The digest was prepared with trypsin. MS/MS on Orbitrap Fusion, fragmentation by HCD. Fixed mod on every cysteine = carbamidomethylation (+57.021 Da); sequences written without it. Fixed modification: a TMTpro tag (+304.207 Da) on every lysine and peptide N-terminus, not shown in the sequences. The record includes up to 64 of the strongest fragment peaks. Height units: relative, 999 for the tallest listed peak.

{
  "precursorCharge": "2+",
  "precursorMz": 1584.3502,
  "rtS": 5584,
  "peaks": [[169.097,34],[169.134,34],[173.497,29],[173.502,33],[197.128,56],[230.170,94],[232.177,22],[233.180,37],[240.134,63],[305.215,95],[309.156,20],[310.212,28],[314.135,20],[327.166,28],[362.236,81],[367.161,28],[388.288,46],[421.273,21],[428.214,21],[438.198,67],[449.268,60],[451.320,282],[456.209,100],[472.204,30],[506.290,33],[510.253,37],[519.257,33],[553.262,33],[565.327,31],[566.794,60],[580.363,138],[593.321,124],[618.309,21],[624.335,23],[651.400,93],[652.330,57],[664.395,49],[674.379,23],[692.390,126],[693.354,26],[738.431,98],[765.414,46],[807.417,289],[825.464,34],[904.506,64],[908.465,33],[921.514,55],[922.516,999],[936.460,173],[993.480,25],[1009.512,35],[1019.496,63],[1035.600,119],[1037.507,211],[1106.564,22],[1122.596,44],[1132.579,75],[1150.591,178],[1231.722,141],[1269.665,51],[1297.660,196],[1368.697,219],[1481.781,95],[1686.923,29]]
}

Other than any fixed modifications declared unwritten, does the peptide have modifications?
No, there is none to report.

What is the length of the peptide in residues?
Number of residues: 26.

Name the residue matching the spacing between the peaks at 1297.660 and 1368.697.
Difference 71.037, in line with alanine (A) (residue mass 71.037).

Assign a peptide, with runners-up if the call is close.
GSGSVDETLFALPAASEPVIPSSAEK, secure

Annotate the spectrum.
169.097 -> internal-PA, 169.134 -> internal-PV-CO, 197.128 -> internal-PV, 240.134 -> internal-PAA, 305.215 -> cleaved tag, 310.212 -> internal-PVI, 314.135 -> internal-SEP, 327.166 -> internal-PAAS, 362.236 -> b_1, 421.273 -> a_2, 449.268 -> b_2, 451.320 -> y_1, 456.209 -> internal-PAASE, 472.204 -> internal-PSSAE, 506.290 -> b_3, 553.262 -> internal-PAASEP, 565.327 -> a_4, 580.363 -> y_2, 593.321 -> b_4, 651.400 -> y_3, 664.395 -> a_5, 674.379 -> b_5-H2O, 692.390 -> b_5, 738.431 -> y_4, 807.417 -> b_6, 825.464 -> y_5, 904.506 -> y_6-H2O, 908.465 -> a_7, 922.516 -> y_6, 936.460 -> b_7, 1009.512 -> a_8, 1019.496 -> b_8-H2O, 1035.600 -> y_7, 1037.507 -> b_8, 1122.596 -> a_9, 1132.579 -> b_9-H2O, 1150.591 -> b_9, 1231.722 -> y_9, 1269.665 -> a_10, 1297.660 -> b_10, 1368.697 -> b_11, 1481.781 -> b_12, 1686.923 -> y_14

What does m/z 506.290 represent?
You are looking at b_3 at m/z 506.290, which corresponds to the first 3 residues (GSG), charge 1+.